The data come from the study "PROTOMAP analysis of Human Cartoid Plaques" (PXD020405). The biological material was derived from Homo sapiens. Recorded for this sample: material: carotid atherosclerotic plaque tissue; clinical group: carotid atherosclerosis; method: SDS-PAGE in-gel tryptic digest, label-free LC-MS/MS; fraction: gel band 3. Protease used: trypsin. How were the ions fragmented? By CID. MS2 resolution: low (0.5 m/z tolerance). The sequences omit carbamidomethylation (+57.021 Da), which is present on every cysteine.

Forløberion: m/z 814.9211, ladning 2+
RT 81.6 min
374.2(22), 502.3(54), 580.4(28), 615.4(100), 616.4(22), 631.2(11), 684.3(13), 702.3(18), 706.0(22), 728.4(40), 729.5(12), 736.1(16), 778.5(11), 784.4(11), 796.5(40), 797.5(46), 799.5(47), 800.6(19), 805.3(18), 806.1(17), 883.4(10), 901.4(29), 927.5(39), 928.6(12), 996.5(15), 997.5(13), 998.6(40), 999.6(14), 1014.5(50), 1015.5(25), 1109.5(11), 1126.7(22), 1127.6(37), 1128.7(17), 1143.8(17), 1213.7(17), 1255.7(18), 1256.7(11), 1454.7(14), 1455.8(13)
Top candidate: SAQESQAQAILQQAR
Probability: 99%
Not ruled out: none close
Mods: none
Precursor mass error: -0.1 ppm
Explained intensity: 77%
Protein match: Collagen alpha-1(V) chain (COL5A1, P20908)
Taxon: Homo sapiens
Specificity: one end was not made by the enzyme
Residues whose order the peaks leave open: S1-A2, Q3-E4, Q13-A14
Identified fragments:
y3 374.2
y4 502.3
y5 615.4
y6 728.4
y7 799.5
y8 927.5
y9 998.6
y10 1126.7
y11 1213.7
y13²⁺ 736.1
b6 631.2
b7 702.3
b9 901.4
b10 1014.5
b11 1127.6
b12 1255.7
b14 1454.7
b7-H2O 684.3
b9-H2O 883.4
b10-H2O 996.5
b11-H2O 1109.5
y5 13C 616.4
y6 13C 729.5
y7 13C 800.6
y8 13C 928.6
y9 13C 999.6
b10 13C 1015.5
b11 13C 1128.7
b12 13C 1256.7
b14 13C 1455.8